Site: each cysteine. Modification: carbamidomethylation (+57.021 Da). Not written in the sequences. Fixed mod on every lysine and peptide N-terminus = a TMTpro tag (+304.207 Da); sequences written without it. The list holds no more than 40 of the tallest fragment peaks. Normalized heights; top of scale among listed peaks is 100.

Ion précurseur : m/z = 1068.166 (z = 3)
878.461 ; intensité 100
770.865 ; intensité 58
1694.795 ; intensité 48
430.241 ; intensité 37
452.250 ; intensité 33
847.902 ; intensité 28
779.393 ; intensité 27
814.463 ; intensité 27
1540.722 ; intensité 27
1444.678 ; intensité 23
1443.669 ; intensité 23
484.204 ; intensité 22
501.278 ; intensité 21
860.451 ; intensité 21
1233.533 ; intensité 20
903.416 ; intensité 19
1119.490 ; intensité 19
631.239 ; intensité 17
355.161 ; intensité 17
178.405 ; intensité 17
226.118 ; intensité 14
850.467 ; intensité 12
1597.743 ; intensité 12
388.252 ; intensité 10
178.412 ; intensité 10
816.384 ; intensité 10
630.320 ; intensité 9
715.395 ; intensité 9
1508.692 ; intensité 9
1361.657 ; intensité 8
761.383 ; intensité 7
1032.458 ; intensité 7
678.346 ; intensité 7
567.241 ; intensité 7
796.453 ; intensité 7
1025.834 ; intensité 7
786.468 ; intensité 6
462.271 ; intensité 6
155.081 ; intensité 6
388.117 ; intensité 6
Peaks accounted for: {"y4": 430.24, "y5": 501.28, "y6": 630.32, "y8": 816.38, "y9": 903.42, "y10": 1032.46, "y11": 1119.49, "y12": 1233.53, "y14": 1443.67, "y15": 1540.72, "y15++": 770.87, "y16": 1597.74, "y17": 1694.80, "y17++": 847.90, "b1": 452.25, "b3": 678.35, "b4": 779.39, "b5": 878.46, "b9": 1361.66, "b10": 1508.69, "b4-CH4SO": 715.40, "b4-H2O": 761.38, "b5-CH4SO": 814.46, "b5-H2O": 860.45, "a5": 850.47, "int. PG": 155.08, "int. PQ": 226.12, "int. PQE": 355.16, "int. PGPPL": 462.27, "int. PQEE": 484.20, "int. PQEEM[Oxidation]": 631.24, "y14 isotope": 1444.68}
Candidate sequences:
* M[Oxidation]PETVPQEEM[Oxidation]PGPPLNSESGEEAPTGR (99%)
Modified residues: oxidation on M1 and oxidation on M10
Elemental formula: C127[13C]7H213N33[15N]2O51S2
Backbone bonds with an ion: 17 of 26
Taxon: Homo sapiens

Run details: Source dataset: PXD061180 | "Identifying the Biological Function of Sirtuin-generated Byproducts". The sample analysed here came from Homo sapiens. Experimental condition: strain: HCT116; material: cell lysate; extract: soluble fraction after 48-58 °C heat gradient; multiplexed treatments: water control, O-acetyl-ADP-ribose, ADP-ribose, nicotinamide, NAD, AMP (1 mM each). Cleaved with trypsin. Spectra were recorded on Orbitrap Fusion Lumos using HCD fragmentation.